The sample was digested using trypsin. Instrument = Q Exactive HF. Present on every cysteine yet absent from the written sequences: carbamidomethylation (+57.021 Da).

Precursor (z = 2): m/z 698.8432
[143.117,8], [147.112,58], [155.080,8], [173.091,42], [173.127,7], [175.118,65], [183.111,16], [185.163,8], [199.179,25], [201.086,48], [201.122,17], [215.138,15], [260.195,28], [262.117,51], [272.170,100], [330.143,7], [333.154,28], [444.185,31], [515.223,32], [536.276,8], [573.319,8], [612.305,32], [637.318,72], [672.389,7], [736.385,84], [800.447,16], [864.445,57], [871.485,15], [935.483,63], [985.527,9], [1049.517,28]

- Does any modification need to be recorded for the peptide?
  Yes (oxidation on M9).

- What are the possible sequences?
  EAFNAQVTM(ox)ELK
Assignment confidence: 0.99

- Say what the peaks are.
  147.11 [y1], 173.09 [a2], 173.13 [internal VT-CO], 183.11 [internal VT-H2O], 201.09 [b2], 201.12 [internal VT], 260.20 [y2], 262.12 [internal FN], 330.14 [b3-H2O], 333.15 [internal AFN], 444.19 [b4-H2O], 515.22 [b5-H2O], 536.28 [y4], 573.32 [y5-CH4SO], 637.32 [y5], 672.39 [y6-CH4SO], 736.39 [y6], 800.45 [y7-CH4SO], 864.45 [y7], 871.49 [y8-CH4SO], 935.48 [y8], 985.53 [y9-CH4SO], 1049.52 [y9]

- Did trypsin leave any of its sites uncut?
  Count: 0.

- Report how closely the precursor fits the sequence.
  Theory gives m/z 698.8425; the error is then +1.0 ppm.